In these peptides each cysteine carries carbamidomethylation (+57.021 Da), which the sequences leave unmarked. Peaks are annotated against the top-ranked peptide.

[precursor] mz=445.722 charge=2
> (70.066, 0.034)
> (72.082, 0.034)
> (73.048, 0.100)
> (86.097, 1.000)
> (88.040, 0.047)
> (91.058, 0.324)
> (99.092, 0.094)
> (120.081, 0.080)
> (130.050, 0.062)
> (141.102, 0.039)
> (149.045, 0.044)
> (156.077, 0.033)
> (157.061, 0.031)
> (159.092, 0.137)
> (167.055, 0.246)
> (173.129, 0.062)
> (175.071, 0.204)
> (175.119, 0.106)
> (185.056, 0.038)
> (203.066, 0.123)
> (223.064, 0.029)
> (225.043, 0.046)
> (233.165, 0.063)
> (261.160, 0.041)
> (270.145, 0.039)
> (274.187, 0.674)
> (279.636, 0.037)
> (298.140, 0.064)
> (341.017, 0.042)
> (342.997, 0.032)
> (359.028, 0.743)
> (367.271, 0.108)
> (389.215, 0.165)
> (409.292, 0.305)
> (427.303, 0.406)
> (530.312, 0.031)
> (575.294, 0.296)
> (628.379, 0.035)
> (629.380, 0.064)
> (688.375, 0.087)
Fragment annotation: y1 +R = 175.119 | y2 +V = 274.187 | y3 +D = 389.215 | y4 +W = 575.294 | y5 +L = 688.375 | b2 +DS = 203.066 | y4-NH3^2 = 279.636 | b2-H2O = 185.056 | b3-H2O = 298.140 | a1 = 88.040 | a2 = 175.071 | imm V = 72.082 | imm L/I = 86.097 | imm W = 159.092
Top candidate: DSLWDVR
Estimated probability: 99%
Other candidates: n/a
Chemical formula: C39H59N11O13
Calculated mass: 889.4294 Da
Share of listed intensity explained: 49%
From protein: Conserved domain protein (MXAN_5024, Q1D2E4)
Species: Myxococcus xanthus
Neutral mass: 889.429 Da
Order not fixed by the main ion series: D1-S2

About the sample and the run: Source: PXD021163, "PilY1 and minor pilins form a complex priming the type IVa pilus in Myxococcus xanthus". The biological material was derived from Myxococcus xanthus DK 1622. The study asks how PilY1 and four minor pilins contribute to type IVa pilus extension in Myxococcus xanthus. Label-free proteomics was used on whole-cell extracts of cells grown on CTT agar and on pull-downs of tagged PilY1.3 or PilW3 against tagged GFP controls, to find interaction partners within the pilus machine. Sample conditions: strain: DK1622 derivative. The digesting enzyme was trypsin. Acquisition instrument: Q Exactive.